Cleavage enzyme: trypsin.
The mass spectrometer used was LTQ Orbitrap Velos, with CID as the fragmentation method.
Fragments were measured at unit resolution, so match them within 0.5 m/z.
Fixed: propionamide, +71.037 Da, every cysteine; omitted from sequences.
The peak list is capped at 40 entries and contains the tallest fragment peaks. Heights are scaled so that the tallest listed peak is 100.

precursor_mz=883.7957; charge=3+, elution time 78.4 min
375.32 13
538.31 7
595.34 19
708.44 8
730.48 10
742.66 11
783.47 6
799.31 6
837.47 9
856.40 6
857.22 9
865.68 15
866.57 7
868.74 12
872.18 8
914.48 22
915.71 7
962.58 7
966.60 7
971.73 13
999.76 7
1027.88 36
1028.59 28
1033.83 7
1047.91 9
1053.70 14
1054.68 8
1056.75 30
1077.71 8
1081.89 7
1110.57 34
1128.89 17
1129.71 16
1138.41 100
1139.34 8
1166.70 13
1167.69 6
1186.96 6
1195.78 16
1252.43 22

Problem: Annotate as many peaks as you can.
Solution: 375.32 [y3], 538.31 [y4], 595.34 [y5], 708.44 [y6], 730.48 [b6], 742.66 [b14++], 783.47 [b7-H2O], 799.31 [b15++], 837.47 [y7], 868.74 [y16++], 914.48 [b8], 962.58 [b18-H2O++], 966.60 [y8], 971.73 [b18++], 1027.88 [b19++ or b9], 1047.91 [b20-H2O++], 1053.70 [y9], 1054.68 [y9 isotope], 1056.75 [b20++], 1110.57 [b10-H2O], 1128.89 [b10], 1138.41 [b21++], 1166.70 [y10]

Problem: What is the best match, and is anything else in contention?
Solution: EMLQDIAILTGAQVISEELGYDLK
Confidence in the match: 99%
Alternative assignments: none

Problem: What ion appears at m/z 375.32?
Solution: Identity of m/z 375.32: y3 - the last 3 residues (DLK), charge 1+.

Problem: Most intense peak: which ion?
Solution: The signal at m/z 1138.41 corresponds to b21++, namely the first 21 residues (EMLQDIAILTGAQVISEELGY), charge 2+.

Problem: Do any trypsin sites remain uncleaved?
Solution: It has none.